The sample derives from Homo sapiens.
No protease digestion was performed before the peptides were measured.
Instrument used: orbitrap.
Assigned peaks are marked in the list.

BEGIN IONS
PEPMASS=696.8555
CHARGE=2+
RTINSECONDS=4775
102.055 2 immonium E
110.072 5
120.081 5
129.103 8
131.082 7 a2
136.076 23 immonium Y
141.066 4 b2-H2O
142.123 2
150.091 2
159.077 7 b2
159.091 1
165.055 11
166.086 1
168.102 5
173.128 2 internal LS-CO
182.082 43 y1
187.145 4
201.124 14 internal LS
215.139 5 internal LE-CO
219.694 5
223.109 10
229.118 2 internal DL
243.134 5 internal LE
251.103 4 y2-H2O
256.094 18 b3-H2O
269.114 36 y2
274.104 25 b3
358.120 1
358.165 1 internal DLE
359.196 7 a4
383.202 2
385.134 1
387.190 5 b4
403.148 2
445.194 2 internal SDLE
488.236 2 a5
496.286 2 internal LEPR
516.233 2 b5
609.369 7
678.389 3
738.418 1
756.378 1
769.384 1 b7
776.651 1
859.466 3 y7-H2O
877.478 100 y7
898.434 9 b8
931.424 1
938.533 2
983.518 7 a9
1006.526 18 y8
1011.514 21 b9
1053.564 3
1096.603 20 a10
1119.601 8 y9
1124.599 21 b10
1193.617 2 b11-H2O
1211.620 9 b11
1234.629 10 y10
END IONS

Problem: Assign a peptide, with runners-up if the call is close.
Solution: ASDLEPRELLSY - 99%